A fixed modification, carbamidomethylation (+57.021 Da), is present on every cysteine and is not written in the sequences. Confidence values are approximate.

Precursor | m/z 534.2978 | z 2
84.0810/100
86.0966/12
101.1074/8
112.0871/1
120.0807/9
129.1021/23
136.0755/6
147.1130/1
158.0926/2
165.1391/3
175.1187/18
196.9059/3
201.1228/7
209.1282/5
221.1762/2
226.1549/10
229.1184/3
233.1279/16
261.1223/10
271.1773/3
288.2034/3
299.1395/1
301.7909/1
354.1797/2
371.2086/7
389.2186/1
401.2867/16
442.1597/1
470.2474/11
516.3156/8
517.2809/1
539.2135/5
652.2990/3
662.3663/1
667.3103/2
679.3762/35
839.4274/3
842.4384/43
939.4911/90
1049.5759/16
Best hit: KPYYDIIR
ID confidence: 0.99
Mods: none; Formula: C51H78N12O13; Bond coverage: 7 of 7; Protein: Squalene synthase (SMACR_07413, A0A8S8ZKQ9)
Peak annotations: 175.12 (y1); 288.20 (y2); 401.29 (y3); 516.32 (y4); 679.38 (y5); 842.44 (y6); 939.49 (y7); 470.25 (y7++); 226.15 (b2); 389.22 (b3); 667.31 (b5); 158.09 (y1-NH3); 271.18 (y2-NH3); 209.13 (b2-NH3); 371.21 (b3-H2O); 101.11 (a1); 201.12 (int DI-CO); 229.12 (int DI); 233.13 (int PY-CO); 261.12 (int PY); 442.16 (int YYD); 539.21 (int PYYD); 652.30 (int PYYDI); 84.08 (Imm-K-NH3); 86.10 (Imm-L/I); 112.09 (Imm-R-NH3); 136.08 (Imm-Y)

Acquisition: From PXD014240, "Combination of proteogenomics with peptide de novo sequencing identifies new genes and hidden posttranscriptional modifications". Sample: Sordaria macrospora. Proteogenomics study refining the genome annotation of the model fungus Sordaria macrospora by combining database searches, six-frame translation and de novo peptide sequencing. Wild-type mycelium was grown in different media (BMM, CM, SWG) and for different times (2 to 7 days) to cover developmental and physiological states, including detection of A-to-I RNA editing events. Sample details: strain: R19027 (wild type); genotype: wild type; genome: PRJNA391581; material: mycelium; time: 7 days; medium: BMM liquid medium; method: trypsin digestion, pH 8. Digestion of the proteins employed trypsin.